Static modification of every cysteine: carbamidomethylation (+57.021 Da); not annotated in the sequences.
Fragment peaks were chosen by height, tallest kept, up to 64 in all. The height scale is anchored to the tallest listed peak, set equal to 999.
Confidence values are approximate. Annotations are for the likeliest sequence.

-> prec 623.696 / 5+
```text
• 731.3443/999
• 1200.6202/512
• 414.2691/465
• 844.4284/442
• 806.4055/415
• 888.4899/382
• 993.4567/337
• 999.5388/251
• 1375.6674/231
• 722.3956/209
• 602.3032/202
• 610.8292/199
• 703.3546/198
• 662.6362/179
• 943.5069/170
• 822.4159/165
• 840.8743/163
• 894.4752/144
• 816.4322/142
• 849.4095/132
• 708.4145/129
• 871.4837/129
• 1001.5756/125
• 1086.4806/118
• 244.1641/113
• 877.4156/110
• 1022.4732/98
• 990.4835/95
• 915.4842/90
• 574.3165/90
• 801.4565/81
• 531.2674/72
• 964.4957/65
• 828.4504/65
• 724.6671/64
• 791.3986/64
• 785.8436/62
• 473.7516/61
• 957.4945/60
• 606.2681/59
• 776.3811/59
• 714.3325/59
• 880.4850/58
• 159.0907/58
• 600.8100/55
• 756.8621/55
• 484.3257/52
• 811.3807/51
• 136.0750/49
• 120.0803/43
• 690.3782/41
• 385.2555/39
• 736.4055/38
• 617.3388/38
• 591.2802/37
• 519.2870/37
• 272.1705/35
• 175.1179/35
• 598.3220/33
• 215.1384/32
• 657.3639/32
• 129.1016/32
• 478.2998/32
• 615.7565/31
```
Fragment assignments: 175.1179 y1 +R; 272.1705 y2 +P; 385.2555 y3 +L; 484.3257 y4 +V; 708.4145 y6 +SH; 871.4837 y7 +Y; 999.5388 y9 +GA; 1375.6674 y12 +MNM; 756.8621 y13^2 +H; 993.4567 y17^2; 662.6362 y17^3; 1086.4806 y18^2 +W; 724.6671 y18^3; 531.2674 b4; 602.3032 b5 +A; 731.3443 b6 +E; 844.4284 b7 +I; 943.5069 b8 +V; 714.3325 b6-17; 703.3546 a6; 816.4322 a7; 136.0750 imm(Y); 159.0907 imm(W)
Potential peptides: {"RYPNAEIVWSQEEHMNMGAYSHVLPR": "99%"}
Molecular formula: C137H204N40O40S2
Calculated monoisotopic mass: 3113.4600 Da
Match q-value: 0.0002
From protein: 2-oxoglutarate dehydrogenase, mitochondrial (PPAR00522_LOCUS21743, A0A7S0YTI5)
Position in protein: 951-976
Stretches of unproven order: R1-N4, S10-E13, M15-M17, G18-A19, S21-H22

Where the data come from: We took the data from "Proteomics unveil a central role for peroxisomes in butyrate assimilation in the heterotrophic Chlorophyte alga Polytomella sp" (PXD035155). Biological source: Polytomella sp. SAG 198.80. Digested with trypsin. MS used: Q Exactive HF.